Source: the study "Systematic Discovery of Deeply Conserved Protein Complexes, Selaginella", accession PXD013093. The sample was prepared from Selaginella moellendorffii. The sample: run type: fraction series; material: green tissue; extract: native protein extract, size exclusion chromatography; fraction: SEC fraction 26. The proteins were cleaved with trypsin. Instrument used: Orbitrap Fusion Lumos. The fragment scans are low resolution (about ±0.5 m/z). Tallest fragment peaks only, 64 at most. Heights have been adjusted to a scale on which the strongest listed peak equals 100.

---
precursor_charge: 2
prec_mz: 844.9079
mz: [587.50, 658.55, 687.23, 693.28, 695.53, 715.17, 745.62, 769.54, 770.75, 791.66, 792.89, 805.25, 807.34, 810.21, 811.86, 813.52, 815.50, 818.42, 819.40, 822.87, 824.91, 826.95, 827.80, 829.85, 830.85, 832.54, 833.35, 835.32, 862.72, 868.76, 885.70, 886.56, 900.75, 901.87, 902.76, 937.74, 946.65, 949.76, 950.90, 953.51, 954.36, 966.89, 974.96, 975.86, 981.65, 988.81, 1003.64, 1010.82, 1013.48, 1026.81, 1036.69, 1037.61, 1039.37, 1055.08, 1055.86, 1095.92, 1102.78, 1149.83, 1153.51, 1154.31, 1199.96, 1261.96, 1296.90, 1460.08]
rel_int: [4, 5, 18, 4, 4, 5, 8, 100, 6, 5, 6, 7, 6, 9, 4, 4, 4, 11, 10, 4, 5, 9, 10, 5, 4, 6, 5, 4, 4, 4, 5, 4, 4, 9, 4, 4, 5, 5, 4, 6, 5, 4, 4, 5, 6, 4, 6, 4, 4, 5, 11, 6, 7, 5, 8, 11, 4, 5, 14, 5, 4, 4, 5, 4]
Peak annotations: y5 (587.50), y6 (658.55), y10 (1036.69), b7-NH3 (810.21), b9-H2O (1013.48), y10 isotope (1037.61)
Interpretation: TQYFLSSGFAFVHAN (99%)
Elemental formula: C80H109N19O22; Theoretical neutral mass: 1687.7995 Da; Precursor error: +1.1 ppm; Source protein: ATP synthase F1 complex delta/epsilon subunit N-terminal domain-containing protein (SELMODRAFT_166842, D8R026); Organism: Selaginella moellendorffii; Observed mass: 1687.801 Da; Peptide ends: one end was not made by the enzyme